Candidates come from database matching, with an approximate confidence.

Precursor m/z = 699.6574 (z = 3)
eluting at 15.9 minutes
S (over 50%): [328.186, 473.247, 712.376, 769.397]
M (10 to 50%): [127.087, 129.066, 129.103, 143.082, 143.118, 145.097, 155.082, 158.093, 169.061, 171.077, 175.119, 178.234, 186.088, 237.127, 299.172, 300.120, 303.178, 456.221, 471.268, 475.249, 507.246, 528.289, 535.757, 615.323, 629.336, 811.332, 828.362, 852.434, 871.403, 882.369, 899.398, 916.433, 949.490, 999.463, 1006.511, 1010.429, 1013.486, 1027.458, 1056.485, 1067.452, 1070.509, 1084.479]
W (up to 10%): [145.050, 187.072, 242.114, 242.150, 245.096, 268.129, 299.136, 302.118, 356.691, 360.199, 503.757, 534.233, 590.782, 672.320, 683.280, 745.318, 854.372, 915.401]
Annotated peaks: 175.119 = y1 +R, 303.178 = y3 +GA, 471.268 = y5 +PA, 528.289 = y6 +G, 615.323 = y7 +S, 712.376 = y8 +P, 356.691 = y8^2+, 769.397 = y9 +G, 916.433 = y10 +M(+15.99), 1013.486 = y11 +P, 507.246 = y11^2+, 1070.509 = y12 +G, 535.757 = y12^2+, 186.088 = b1 +(+57.02)-Q, 828.362 = b8, 899.398 = b9 +A, 1027.458 = b10 +Q, 1084.479 = b11 +G, 852.434 = y10-CH4SO, 949.490 = y11-CH4SO, 475.249 = y11-CH4SO^2+, 1006.511 = y12-CH4SO, 503.757 = y12-CH4SO^2+, 590.782 = y13-H2O^2+, 683.280 = b6-NH3, 811.332 = b8-NH3, 882.369 = b9-NH3, 1010.429 = b10-NH3, 1067.452 = b11-NH3, 534.233 = b11-NH3^2+, 158.093 = a1, 871.403 = a9, 999.463 = a10, 1056.485 = a11, 127.087 = GP-CO internal, 129.066 = AG internal, 155.082 = GP internal, 169.061 = GE-H2O internal, 187.072 = GE internal, 242.114 = GPS internal, 245.096 = PM(+15.99) internal, 299.136 = GPSG internal, 302.118 = GPM(+15.99) internal
Matches: {"(+57.02)-QGDRGEAGAQGPM(+15.99)GPSGPAGAR": 0.30, "QGDRGE(+57.02)AGAQGPM(+15.99)GPSGPAGAR": 0.20, "QGD(+57.02)RGEAGAQGPM(+15.99)GPSGPAGAR": 0.15, "none of these": 0.35}
These differ only in where the modification sits.
Neutral mass: 2095.950 Da

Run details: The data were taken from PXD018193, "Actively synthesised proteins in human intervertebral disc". This sample is of Homo sapiens origin. The study examines newly synthesised proteins in human intervertebral disc tissue to compare young (scoliosis surgery) and aged degenerated discs. Nucleus pulposus and annulus fibrosus explants were cultured ex vivo with heavy arginine and lysine so that only newly made proteins carry the label. Experimental condition: material: nucleus pulposus; clinical group: adolescent idiopathic scoliosis (young, non-degenerated); treatment: ex vivo explant culture with heavy arginine and lysine in hypoxia (1% oxygen); time: 7 days; medium: arginine- and lysine-free alpha-MEM with 10% dialysed FBS, Arg6 and Lys4. The proteins had been digested by trypsin. Note that the data were acquired on Orbitrap Fusion Lumos with HCD fragmentation.